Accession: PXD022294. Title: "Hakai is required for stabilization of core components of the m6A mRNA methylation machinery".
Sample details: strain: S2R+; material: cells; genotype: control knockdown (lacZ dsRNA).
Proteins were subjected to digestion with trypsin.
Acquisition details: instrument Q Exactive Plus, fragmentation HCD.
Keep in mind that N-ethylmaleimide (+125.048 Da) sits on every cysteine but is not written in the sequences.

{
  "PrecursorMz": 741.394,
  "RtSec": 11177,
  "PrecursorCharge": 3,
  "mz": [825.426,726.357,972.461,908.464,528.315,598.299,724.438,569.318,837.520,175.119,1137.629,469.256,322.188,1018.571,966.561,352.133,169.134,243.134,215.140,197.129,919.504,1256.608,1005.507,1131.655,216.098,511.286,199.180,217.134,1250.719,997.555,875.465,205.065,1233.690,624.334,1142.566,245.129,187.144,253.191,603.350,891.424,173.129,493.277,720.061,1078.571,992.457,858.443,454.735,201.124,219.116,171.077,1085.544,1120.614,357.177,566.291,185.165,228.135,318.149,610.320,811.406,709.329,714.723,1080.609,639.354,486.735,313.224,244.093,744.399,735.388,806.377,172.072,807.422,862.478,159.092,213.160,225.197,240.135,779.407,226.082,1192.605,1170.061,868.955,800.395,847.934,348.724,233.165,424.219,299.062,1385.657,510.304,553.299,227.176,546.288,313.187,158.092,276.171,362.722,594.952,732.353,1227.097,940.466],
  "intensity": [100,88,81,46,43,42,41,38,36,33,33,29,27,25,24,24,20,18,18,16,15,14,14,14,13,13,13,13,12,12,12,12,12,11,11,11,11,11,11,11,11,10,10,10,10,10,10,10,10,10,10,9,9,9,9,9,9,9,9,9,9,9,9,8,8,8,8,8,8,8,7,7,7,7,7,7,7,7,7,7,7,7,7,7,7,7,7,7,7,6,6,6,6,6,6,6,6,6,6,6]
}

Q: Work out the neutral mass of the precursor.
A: 2221.160 Da. Working: subtract the proton mass 1.00728 from the m/z, then multiply by 3.

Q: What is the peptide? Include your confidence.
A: KALSQPVLENGLM[Oxidation]VQEFFR, probability 99%

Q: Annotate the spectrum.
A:
158.092: y1-NH3
169.134: internal-PV-CO
172.072: internal-NG
173.129: internal-LS-CO
175.119: y1
185.165: internal-VL-CO
197.129: internal-PV
201.124: internal-LS
213.160: internal-VL
215.140: internal-LE-CO
216.098: internal-SQ
226.082: internal-EN-H2O
228.135: internal-VQ
243.134: internal-LE
244.093: internal-EN
313.187: b6++
313.224: b3
318.149: internal-GLM[Oxidation]
322.188: y2
357.177: internal-LEN
362.722: b7++
454.735: y7-CH4SO++
469.256: y3
486.735: y7++
510.304: b5-H2O
511.286: b5-NH3
528.315: b5
553.299: internal-PVLEN
569.318: b11++
598.299: y4
610.320: internal-PVLENG
709.329: y5-NH3
720.061: precursor-CH4SO+++
724.438: b7
726.357: y5
735.388: precursor-H2O+++
807.422: y6-H2O
825.426: y6
837.520: b8
847.934: y14++
868.955: b16-NH3++
908.464: y7-CH4SO
966.561: b9
972.461: y7
1078.571: y9-CH4SO
1080.609: b10
1085.544: y8
1137.629: b11
1142.566: y9
1192.605: y10-CH4SO
1233.690: b12-NH3
1250.719: b12
1256.608: y10
1385.657: y11
Further peaks fit a co-eluting peptide: M[Oxidation]GFIGVNNGFLGLK, charge 2, m/z 741.90; its peaks: b2 205.065, b3 352.133, y8 862.478, y10 1018.571, y11 1131.655